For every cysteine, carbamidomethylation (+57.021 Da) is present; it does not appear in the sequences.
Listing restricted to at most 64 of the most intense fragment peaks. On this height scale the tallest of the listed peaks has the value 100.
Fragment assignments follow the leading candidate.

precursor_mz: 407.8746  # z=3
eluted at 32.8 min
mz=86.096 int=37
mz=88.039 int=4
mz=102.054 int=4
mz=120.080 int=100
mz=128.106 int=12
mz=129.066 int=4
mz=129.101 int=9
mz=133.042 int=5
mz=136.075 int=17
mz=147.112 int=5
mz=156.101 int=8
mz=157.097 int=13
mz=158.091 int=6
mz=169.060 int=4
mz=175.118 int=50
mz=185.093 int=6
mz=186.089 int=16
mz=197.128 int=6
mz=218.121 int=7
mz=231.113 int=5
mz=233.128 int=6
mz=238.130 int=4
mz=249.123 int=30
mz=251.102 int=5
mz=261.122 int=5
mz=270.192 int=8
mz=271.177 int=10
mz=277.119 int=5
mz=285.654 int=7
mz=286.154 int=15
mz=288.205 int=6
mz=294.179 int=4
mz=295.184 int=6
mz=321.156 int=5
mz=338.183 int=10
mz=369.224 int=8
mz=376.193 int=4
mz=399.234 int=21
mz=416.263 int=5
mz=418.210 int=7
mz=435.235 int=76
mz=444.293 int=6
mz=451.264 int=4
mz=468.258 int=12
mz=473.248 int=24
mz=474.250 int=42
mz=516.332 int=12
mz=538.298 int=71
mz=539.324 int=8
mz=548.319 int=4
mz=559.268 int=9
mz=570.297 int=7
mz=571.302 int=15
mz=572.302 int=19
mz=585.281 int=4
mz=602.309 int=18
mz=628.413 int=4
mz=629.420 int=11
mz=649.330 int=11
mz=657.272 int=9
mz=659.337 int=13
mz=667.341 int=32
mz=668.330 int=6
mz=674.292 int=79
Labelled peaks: 86.096 is Imm-L/I, 88.039 is Imm-D, 102.054 is Imm-E, 133.042 is Imm-C(cam), 136.075 is Imm-Y, 158.091 is y1-17, 175.118 is y1, 218.121 is y3^2+, 270.192 is b2, 321.156 is y2-17, 338.183 is y2, 399.234 is b3, 418.210 is y3-17, 435.235 is y3, 548.319 is y4, 559.268 is b4, 657.272 is b5-17, 674.292 is b5
Best match: RLECDIPYR (99%)
Precursor mass error: +3.9 ppm | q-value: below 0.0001

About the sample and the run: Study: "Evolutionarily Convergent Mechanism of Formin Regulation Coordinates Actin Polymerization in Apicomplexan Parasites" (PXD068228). Organism of origin: Toxoplasma gondii ME49. The sample: strain: ME49; extract: in-gel tryptic digest. Digestion: trypsin. The measurements were made on Orbitrap Eclipse.